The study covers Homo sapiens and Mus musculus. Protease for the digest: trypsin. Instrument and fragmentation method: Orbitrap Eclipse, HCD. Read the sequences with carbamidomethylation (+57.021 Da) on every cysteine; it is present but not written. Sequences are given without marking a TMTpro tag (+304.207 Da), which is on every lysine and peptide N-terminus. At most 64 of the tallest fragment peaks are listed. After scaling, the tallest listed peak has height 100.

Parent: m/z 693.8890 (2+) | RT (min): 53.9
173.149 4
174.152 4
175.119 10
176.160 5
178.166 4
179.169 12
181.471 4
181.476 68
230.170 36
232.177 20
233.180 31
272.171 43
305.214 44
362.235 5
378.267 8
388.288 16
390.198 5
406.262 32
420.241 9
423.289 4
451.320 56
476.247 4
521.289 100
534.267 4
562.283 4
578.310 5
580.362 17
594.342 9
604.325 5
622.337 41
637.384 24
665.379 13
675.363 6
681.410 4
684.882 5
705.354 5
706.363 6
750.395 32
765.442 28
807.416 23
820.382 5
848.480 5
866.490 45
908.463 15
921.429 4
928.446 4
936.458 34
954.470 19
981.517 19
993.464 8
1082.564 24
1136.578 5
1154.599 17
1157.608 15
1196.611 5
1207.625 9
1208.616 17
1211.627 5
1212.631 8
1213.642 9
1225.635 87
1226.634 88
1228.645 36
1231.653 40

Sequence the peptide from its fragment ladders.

The precursor at m/z 693.8890 with charge 2+ has a neutral mass of 1385.763 Da.

y series (read from the C-terminus; start 19.018, water plus a proton):
y1 451.320: +432.302 = K(+304.21)
y2 580.362: +129.042 = E
y3 637.384: +57.022 = G
y? 765.442: +128.058 = a gap that could be Q, or A + G
y? 866.490: +101.048 = T
y? 981.517: +115.027 = D
Subtract the last y ion from the whole peptide (MH+): 405.25 = T with the terminal +304.21

Series: b; read from: N-terminus; start: a proton (1.007):
b1 406.262: +405.255 = T with the terminal +304.21
b2 521.289: +115.027 = D
b3 622.337: +101.048 = T
b? 750.395: +128.058 = a gap that could be Q, or A + G
b? 807.416: +57.021 = G
b? 936.458: +129.042 = E
Remainder from the last b ion to MH+ minus water: 432.30 = K(+304.21)

Reading, N- to C-terminus: TDT(128.058 Da)GEK (unresolved stretches are given as masses).

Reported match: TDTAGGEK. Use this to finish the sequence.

AG accounts for the 128.058 gap (calc. 128.059).
The peptide's calculated mass is 1385.765 Da.

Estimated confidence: almost certain
Annotated peaks:
- intact tag, 305.214
- a1, 378.267
- b1, 406.262
- y1, 451.320
- b2, 521.289
- y2, 580.362
- a3, 594.342
- b3-H2O, 604.325
- b3, 622.337
- y3, 637.384
- b4-H2O, 675.363
- parent-H2O²⁺, 684.882
- b5, 750.395
- y5, 765.442
- b6, 807.416
- y6-H2O, 848.480
- y6, 866.490
- a7, 908.463
- b7, 936.458
- y7, 981.517